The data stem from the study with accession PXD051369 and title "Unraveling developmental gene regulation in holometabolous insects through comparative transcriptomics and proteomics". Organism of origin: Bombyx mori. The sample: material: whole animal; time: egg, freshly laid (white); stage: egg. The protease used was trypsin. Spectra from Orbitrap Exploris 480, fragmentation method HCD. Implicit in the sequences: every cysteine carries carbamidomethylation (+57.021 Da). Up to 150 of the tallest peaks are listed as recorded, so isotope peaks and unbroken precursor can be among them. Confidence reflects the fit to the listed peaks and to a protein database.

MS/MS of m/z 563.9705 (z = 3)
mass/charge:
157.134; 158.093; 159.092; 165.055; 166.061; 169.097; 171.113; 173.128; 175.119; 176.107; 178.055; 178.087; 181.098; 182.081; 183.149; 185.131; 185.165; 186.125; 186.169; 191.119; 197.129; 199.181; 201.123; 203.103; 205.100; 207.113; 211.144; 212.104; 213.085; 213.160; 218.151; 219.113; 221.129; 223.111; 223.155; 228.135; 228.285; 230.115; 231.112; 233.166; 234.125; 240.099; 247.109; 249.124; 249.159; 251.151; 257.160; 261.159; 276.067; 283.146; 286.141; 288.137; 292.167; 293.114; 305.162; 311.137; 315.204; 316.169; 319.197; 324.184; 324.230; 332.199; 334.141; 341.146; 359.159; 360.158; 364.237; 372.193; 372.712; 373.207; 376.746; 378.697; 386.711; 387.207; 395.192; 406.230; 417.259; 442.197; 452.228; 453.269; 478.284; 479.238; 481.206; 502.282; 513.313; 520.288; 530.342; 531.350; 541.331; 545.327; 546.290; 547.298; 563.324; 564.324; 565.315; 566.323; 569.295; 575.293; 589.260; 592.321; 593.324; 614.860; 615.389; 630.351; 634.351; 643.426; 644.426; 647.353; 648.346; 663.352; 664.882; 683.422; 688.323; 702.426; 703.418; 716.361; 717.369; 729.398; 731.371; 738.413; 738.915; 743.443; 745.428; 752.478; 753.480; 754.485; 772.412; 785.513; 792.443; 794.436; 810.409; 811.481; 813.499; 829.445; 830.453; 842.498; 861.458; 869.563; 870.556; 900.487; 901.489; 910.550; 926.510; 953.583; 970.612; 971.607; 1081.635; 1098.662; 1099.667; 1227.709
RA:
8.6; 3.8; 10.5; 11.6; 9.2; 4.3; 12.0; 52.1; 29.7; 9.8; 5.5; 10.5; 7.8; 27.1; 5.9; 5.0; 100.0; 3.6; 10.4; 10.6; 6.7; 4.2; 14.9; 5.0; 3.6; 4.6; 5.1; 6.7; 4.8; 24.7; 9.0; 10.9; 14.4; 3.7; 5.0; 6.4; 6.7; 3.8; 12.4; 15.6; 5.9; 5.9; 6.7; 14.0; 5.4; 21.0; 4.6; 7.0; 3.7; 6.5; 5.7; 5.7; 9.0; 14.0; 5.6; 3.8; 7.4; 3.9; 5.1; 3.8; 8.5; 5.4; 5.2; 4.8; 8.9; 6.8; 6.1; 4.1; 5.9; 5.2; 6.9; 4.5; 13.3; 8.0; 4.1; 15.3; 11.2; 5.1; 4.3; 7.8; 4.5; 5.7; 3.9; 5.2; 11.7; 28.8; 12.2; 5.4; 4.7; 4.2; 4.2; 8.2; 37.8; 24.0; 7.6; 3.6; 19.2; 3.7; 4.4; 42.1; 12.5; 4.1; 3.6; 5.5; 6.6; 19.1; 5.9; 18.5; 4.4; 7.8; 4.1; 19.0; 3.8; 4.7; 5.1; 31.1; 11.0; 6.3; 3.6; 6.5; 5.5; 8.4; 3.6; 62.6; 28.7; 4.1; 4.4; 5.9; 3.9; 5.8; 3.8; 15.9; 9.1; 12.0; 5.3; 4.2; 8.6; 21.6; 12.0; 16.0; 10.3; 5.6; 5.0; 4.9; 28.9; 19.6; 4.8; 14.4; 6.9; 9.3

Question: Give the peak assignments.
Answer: [(201.123, "y2-NH3"), (218.151, "y2"), (223.155, "a2"), (251.151, "b2"), (319.197, "y3"), (364.237, "b3"), (386.711, "b7-H2O++"), (387.207, "b7-NH3++"), (406.230, "y4"), (478.284, "b4"), (564.324, "a5"), (569.295, "y5"), (575.293, "b5-NH3"), (592.321, "b5"), (593.324, "b5 13C"), (716.361, "y6"), (717.369, "y6 13C"), (772.412, "b14++"), (829.445, "y7"), (830.453, "y7 13C"), (861.458, "b8"), (900.487, "y8"), (901.489, "y8 13C")]

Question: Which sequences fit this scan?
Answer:
- IHINNPTAIFYSTAK (99%)